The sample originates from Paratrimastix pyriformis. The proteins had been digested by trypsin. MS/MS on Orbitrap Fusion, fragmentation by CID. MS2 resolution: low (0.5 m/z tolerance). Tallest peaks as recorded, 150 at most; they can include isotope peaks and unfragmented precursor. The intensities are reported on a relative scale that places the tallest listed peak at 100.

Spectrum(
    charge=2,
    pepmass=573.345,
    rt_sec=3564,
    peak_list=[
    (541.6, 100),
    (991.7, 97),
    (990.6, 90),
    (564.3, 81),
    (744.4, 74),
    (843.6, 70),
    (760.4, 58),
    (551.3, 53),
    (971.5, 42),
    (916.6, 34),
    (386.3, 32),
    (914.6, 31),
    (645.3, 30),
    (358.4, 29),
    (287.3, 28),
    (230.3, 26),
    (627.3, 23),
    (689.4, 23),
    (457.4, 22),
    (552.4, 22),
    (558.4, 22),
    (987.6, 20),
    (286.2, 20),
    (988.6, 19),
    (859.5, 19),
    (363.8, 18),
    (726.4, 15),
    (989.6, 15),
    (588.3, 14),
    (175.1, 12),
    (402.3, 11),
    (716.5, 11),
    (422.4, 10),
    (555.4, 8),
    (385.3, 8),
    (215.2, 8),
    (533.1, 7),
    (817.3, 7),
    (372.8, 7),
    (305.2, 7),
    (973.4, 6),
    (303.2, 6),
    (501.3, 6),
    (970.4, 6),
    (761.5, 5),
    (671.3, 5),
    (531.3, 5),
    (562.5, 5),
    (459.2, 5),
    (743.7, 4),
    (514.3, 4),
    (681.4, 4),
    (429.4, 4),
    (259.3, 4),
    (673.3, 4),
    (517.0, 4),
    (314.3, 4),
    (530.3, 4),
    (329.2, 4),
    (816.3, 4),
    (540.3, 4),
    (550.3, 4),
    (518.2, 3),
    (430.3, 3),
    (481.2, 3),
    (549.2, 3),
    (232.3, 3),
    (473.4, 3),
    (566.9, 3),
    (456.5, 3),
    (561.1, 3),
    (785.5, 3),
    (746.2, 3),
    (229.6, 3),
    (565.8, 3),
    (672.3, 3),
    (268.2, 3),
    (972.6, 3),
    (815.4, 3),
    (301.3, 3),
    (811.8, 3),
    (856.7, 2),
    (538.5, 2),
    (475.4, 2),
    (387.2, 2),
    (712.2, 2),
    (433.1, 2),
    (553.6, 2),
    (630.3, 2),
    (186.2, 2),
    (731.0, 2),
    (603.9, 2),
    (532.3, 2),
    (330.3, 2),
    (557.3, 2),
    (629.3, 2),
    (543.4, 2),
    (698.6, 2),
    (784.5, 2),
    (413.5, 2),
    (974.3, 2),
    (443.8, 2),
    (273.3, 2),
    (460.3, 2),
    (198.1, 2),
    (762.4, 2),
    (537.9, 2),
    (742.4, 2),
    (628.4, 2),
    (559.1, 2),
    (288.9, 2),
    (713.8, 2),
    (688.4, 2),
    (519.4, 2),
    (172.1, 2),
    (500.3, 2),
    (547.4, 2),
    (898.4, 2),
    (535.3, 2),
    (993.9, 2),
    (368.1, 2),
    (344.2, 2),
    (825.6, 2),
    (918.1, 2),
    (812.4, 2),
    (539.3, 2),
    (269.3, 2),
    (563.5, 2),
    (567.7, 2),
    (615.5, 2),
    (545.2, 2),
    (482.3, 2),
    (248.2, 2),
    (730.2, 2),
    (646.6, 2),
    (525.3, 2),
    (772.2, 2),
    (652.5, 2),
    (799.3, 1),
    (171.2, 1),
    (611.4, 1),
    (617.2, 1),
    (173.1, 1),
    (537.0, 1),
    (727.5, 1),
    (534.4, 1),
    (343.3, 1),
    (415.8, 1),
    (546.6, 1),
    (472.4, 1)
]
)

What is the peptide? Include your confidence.
[TMT6plex]-GVATSVVAGR
Match confidence: 99%

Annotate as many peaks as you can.
y1 175.1
a1 259.3
b1 287.3
y3 303.2
a2 358.4
b2 386.3
b2 isotope 387.2
y4 402.3
a3 429.4
b3 457.4
y5 501.3
b4-H2O 540.3
b4 558.4
p-H2O++ 564.3
y6 588.3
b5-H2O 627.3
b5-H2O isotope 628.4
b5 645.3
y7 689.4
a6 716.5
b6-H2O 726.4
b6-H2O isotope 727.5
b6 744.4
y8 760.4
y8 isotope 761.5
b7 843.6
y9 859.5
b8 914.6
b9 971.5
b9 isotope 972.6

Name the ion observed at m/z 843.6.
m/z: 843.6 | Ion: b7 | Description: the first 7 residues (GVATSVV), charge 1+

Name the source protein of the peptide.
Narbonolide/10-deoxymethynolide synthase PikA1 (PAPYR_8948, A0ABQ8U9J5), residues 5347 to 5356.

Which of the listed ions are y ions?
y1, y3, y4, y5, y6, y7, y8 and y9.